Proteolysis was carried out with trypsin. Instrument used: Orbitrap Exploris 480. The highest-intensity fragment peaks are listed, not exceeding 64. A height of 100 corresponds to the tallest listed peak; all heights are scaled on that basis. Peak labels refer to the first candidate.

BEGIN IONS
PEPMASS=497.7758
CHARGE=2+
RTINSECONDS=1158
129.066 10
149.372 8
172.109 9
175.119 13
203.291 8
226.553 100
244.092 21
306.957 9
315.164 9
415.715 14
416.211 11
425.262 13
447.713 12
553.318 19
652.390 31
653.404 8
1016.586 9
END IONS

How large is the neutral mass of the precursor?
With 1.00728 as the proton mass, (m/z − 1.00728) × 2 = 993.537 Da.

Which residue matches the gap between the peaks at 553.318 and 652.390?
With a residue mass of 99.068, valine (V) matches the gap of 99.072.

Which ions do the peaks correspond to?
175.119 -> y1; 425.262 -> y3; 553.318 -> y4; 652.390 -> y5; 129.066 -> b2; 244.092 -> b3

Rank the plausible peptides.
AGDVVQHLR (0.99)

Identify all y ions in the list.
y1, y3, y4 and y5.

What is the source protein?
EF-hand domain-containing protein (SAMN02745226_01306, A0A1M7SVZ7), residues 400 to 408.

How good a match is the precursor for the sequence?
Theory gives m/z 497.7751; the error is then +1.5 ppm.